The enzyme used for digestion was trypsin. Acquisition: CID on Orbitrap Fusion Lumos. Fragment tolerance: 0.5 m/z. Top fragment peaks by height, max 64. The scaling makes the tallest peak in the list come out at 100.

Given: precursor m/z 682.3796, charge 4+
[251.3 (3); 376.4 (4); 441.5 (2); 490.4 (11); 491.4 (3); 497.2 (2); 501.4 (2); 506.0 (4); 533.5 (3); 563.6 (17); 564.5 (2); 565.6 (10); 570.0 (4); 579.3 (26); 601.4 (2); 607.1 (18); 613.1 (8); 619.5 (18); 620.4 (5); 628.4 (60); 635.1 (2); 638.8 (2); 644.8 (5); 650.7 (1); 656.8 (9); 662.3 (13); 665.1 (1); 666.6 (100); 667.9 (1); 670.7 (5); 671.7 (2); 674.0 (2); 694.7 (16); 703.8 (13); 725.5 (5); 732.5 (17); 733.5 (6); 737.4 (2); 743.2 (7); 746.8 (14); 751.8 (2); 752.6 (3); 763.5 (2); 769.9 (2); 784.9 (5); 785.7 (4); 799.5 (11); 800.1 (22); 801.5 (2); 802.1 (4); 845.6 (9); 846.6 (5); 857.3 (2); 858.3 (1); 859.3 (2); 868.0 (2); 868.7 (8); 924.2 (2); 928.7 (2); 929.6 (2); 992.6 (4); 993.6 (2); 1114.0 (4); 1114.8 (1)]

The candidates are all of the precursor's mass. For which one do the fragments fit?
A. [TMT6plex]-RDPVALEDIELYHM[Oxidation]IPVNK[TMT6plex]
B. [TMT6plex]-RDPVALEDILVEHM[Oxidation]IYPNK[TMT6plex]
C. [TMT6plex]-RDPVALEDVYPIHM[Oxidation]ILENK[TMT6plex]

[TMT6plex]-RDPVALEDVYPIHM[Oxidation]ILENK[TMT6plex], option C.

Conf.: 0.99
Fragment assignments: 251.3 is b(2)(2+), 376.4 is y(1), 490.4 is y(2), 491.4 is y(2) iso1, 501.4 is b(2), 506.0 is b(7)(2+), 563.6 is b(8)(2+), 565.6 is y(7)(2+), 579.3 is b(13)(3+), 619.5 is y(3), 620.4 is y(3) iso1, 628.4 is b(14)(3+), 670.7 is y(9)(2+), 694.7 is b(10)(2+), 703.8 is b(16)(3+), 732.5 is y(4), 733.5 is y(4) iso1, 746.8 is b(17)(3+), 799.5 is b(12)(2+), 801.5 is y(11)(2+), 845.6 is y(5), 846.6 is y(5) iso1, 868.0 is b(13)(2+), 1114.0 is y(17)(2+)